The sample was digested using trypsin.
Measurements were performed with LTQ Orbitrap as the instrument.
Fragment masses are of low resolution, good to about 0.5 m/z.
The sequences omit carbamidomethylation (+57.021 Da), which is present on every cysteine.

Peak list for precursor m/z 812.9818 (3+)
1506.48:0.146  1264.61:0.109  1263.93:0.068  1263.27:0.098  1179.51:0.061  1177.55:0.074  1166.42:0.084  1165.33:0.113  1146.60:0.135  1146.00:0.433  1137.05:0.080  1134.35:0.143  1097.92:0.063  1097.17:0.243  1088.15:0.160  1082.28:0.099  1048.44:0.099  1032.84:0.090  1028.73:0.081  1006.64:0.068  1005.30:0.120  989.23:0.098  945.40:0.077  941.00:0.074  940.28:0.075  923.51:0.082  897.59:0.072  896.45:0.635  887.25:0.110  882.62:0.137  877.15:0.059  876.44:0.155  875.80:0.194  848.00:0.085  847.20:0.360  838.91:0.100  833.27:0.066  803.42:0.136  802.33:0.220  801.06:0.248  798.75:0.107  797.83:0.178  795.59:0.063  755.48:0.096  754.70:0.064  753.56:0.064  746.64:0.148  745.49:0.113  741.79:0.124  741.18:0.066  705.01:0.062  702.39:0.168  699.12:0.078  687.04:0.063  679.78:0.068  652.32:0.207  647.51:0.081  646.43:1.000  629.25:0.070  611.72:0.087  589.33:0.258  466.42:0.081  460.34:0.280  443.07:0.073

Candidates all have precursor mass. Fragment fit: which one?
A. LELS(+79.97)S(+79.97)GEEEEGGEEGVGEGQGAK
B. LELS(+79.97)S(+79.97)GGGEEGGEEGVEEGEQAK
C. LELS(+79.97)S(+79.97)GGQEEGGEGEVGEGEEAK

(A)

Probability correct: 0.99
Fragment matches: y5 460.34, y6 589.33, y7 646.43, y8 745.49, y9 802.33, y10^2 466.42, y14^2 652.32, b7 876.44, b8 1005.30, b9 1134.35, b10 1263.27, b13 1506.48, b16^2 896.45, b18^2 989.23, b20^2 1082.28, b22^2 1146.00, y7-17 629.25, b10-98 1165.33, b11-98^2 611.72, b13-98^2 705.01, b15-98^2 797.83, b17-98^2 875.80, b18-98^2 940.28, b22-98^2 1097.17, b22-18^2 1137.05, b15^2 or b16-98^2 847.20, y7 M+1 647.51, y9 M+1 803.42, b10-98 M+1 1166.42